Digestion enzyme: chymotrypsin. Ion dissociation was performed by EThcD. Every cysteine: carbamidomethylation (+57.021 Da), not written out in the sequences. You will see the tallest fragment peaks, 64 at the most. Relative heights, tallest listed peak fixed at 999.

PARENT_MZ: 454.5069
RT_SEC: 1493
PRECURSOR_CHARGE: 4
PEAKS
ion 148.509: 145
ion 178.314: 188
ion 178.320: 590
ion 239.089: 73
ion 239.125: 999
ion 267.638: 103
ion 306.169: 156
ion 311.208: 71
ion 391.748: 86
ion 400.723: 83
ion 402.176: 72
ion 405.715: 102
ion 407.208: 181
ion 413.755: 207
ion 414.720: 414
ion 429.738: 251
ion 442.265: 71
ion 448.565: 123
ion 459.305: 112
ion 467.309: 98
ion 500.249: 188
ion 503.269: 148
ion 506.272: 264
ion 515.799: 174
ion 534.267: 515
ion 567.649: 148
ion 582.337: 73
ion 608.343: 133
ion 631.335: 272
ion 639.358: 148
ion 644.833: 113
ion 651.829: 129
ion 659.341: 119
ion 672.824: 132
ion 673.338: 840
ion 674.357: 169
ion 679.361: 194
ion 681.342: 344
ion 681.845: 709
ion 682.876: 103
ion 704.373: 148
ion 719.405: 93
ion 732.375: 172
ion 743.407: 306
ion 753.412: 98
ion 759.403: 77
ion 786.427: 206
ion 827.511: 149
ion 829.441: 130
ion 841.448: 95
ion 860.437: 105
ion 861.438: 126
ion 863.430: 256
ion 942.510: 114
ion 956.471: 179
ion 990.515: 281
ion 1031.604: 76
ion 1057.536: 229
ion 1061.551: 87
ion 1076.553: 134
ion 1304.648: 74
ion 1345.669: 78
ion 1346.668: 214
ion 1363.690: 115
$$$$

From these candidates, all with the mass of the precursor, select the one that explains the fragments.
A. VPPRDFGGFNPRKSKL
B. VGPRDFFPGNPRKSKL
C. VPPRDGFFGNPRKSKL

C = VPPRDGFFGNPRKSKL. The matched b, y, c and z ions number 12 for A, 7 for B and 14 for C.

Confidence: very strong
Ions assigned:
* 429.738 = y15++++
* 459.305 = z4
* 413.755 = z7++
* 442.265 = z8++
* 515.799 = z9++
* 753.412 = z13++
* 311.208 = c3
* 467.309 = c4
* 582.337 = c5
* 639.358 = c6
* 786.427 = c7
* 990.515 = c9
* 679.361 = c12++
* 743.407 = c13++
* 567.649 = c15+++
* 674.357 = y12-H2O++
* 827.511 = z7+H
* 1031.604 = z9+H
* 956.471 = b9-NH3